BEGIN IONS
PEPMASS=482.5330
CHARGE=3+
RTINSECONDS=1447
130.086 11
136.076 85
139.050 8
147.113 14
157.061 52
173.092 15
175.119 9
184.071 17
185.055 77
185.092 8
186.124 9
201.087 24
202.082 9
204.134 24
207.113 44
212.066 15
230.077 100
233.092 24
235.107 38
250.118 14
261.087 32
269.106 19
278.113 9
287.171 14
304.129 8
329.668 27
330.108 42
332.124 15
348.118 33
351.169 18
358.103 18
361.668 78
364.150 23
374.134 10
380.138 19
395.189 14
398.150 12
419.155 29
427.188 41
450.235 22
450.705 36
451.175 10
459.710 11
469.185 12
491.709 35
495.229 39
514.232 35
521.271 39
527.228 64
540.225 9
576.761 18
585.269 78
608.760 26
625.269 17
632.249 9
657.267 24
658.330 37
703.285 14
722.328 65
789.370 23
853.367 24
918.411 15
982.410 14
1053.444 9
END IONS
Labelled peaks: b2 (230.077), Imm-Y (136.076), y6(2+) (361.668), y5 (585.269), y6 (722.328), y9(2+) (527.228), int YA-CO (207.113), y7(2+) (427.188), y9-CH4SO(2+) (495.229), y5-CH4SO (521.271), int YA (235.107), y6-CH4SO (658.330), y4 (514.232), y8(2+) (491.709), y6-CH4SO(2+) (329.668), y10(2+) (608.760), y7 (853.367), int AE (201.087), y2 (204.134), y11-H2O(2+) (657.267), y7-CH4SO (789.370), int YAE (364.150), y4-CH4SO (450.235), int EMH-H2O (380.138), int MH (269.106), y10-CH4SO(2+) (576.761), y3 (351.169), y8-CH4SO (918.411), int AE-CO (173.092), b2-H2O (212.066), y7-CH4SO(2+) (395.189), y8 (982.410), y1 (147.113), y3-CH4SO (287.171), int AEMH (469.185), int EMH (398.150), y1-NH3 (130.086), y8-CH4SO(2+) (459.710), a2 (202.082), y2-H2O (186.124), y9 (1053.444)
Match: NN(+0.98)YAEMHAYM(+15.99)GK
P(correct): 0.55
Alternatives: N(+0.98)NYAEMHAYM(+15.99)GK 0.45
Localization is not certain.
Protein: Glutamate receptor ionotropic, NMDA 2B (Grin2b, Q01097)
Neutral mass: 1444.577 Da

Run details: The sample under study is from Mus musculus. Conditions of this sample: genotype: PSD95-GFP knock-in, Cre in CaMKII excitatory neurons; neuron type: excitatory; extract: GFP nanobody pull-down of PSD95 complexes. The protease used was trypsin. Acquisition details: instrument LTQ, fragmentation HCD.